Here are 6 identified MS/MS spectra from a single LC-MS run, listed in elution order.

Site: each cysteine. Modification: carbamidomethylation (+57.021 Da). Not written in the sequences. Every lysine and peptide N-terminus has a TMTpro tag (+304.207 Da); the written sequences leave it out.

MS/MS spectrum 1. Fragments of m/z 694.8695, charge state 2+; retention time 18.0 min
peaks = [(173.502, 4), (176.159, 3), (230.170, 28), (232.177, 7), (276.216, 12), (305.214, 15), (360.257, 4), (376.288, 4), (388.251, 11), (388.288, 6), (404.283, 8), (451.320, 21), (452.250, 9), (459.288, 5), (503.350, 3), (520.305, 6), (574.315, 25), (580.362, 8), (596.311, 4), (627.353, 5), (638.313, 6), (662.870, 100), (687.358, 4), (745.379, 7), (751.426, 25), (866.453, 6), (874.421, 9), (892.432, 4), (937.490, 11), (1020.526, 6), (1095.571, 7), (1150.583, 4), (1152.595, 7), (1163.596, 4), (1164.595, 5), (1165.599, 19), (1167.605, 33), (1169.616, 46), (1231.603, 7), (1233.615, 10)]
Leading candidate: M(ox)ADGNEK (confidence 99%)
Peak labels:
305.214 whole tag
451.320 y1
452.250 b1
459.288 b2-CH4SO
574.315 b3-CH4SO
580.362 y2
638.313 b3
662.870 parent-CH4SO²⁺
745.379 b5-CH4SO
751.426 y4
866.453 y5
874.421 b6-CH4SO
937.490 y6

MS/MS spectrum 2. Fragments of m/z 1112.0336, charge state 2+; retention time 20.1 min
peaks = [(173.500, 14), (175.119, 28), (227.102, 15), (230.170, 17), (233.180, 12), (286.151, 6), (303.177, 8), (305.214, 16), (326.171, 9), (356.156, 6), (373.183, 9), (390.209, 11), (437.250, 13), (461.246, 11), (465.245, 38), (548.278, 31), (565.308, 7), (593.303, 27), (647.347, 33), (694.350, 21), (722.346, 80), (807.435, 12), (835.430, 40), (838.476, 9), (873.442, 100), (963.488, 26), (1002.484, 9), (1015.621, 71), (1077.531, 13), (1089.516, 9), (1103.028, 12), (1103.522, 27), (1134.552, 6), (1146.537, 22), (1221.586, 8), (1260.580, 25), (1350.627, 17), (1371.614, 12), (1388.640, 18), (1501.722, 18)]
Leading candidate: CQEIQNGSEPEVSASQR (confidence 99%)
Peak labels:
175.119 y1
227.102 EP internal
286.151 y2-NH3
303.177 y2
305.214 whole tag
326.171 PEV internal
373.183 y3-NH3
390.209 y3
437.250 a1
461.246 y4
465.245 b1
548.278 y5
565.308 a2
593.303 b2
647.347 y6
694.350 a3
722.346 b3
807.435 a4
835.430 b4
873.442 y8
963.488 b5
1002.484 y9
1077.531 b6
1089.516 y10
1103.028 parent-H2O²⁺
1103.522 parent-NH3²⁺
1134.552 b7
1146.537 y11
1221.586 b8
1260.580 y12
1350.627 b9
1371.614 y13-NH3
1388.640 y13
1501.722 y14

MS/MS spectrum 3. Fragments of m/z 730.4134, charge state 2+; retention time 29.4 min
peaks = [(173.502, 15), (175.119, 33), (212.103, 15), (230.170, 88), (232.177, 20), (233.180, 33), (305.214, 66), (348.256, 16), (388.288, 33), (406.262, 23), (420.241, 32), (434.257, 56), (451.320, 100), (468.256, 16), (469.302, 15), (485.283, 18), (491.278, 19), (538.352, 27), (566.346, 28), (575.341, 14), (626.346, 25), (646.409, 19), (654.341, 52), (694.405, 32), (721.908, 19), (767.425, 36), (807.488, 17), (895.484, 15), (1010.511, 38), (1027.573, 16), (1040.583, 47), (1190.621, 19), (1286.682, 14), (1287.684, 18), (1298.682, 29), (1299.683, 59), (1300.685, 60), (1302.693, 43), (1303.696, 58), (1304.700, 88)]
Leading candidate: DIISQNPNVR (confidence 90%)
Peak labels:
175.119 y1
305.214 whole tag
420.241 b1
468.256 y4-NH3
485.283 y4
646.409 b3
1040.583 y9

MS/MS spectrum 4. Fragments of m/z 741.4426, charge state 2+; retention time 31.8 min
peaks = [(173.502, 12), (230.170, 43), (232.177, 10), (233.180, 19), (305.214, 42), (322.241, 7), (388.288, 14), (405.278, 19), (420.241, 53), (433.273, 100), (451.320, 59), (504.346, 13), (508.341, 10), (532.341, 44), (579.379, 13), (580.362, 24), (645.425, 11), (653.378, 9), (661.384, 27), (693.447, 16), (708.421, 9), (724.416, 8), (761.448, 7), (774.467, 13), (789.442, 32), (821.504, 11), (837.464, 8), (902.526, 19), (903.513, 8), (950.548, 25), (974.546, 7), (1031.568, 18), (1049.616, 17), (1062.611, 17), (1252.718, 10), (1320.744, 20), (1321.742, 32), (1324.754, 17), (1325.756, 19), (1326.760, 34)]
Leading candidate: QVIEEAGK (confidence 95%)
Peak labels:
305.214 whole tag
405.278 a1
433.273 b1
451.320 y1
504.346 a2
508.341 y2
532.341 b2
579.379 y3
645.425 b3
708.421 y4
774.467 b4
837.464 y5
903.513 b5
950.548 y6
974.546 b6
1031.568 b7
1049.616 y7

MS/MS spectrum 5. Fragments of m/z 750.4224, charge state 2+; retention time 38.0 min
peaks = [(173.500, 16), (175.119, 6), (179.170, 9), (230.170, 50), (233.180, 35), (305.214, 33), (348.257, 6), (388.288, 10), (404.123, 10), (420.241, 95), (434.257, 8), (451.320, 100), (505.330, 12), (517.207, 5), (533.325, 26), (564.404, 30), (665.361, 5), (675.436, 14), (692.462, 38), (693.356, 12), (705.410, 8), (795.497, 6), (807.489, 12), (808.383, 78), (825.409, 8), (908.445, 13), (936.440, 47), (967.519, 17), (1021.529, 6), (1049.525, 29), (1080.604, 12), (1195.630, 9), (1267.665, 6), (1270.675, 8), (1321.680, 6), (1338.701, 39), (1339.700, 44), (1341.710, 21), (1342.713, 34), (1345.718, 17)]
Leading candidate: DICDQIK (confidence 99%)
Peak labels:
305.214 whole tag
404.123 CDQ internal
420.241 b1
451.320 y1
505.330 a2
517.207 ICDQ internal
533.325 b2
564.404 y2
665.361 a3
675.436 y3-NH3
692.462 y3
693.356 b3
807.489 y4
808.383 b4
908.445 a5
936.440 b5
967.519 y5
1021.529 a6
1049.525 b6
1080.604 y6

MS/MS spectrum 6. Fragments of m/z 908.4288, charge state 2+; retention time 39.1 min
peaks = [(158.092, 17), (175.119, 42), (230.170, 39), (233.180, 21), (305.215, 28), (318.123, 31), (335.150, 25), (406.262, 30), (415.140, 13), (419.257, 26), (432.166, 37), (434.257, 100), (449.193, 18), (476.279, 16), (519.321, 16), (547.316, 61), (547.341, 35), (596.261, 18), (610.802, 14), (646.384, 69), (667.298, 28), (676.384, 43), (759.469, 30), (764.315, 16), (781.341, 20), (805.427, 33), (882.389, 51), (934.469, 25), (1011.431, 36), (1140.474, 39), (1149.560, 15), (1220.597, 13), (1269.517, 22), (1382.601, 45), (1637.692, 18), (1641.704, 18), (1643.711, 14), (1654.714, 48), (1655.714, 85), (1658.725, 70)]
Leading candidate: ELEEETNAFNCR (confidence 99%)
Peak labels:
158.092 y1-NH3
175.119 y1
305.215 whole tag
318.123 y2-NH3
335.150 y2
406.262 a1
432.166 y3-NH3
434.257 b1
449.193 y3
547.341 b2
596.261 y4
667.298 y5
676.384 b3
764.315 y6-NH3
781.341 y6
805.427 b4
882.389 y7
934.469 b5
1011.431 y8
1140.474 y9
1149.560 b7
1220.597 b8
1269.517 y10
1382.601 y11

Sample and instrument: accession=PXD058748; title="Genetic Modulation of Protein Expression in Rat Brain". The biological material was derived from Rattus norvegicus. The sample: material: whole brain. Protein digestion was performed with trypsin. For these measurements the instrument was Orbitrap Fusion and fragmentation was done by HCD.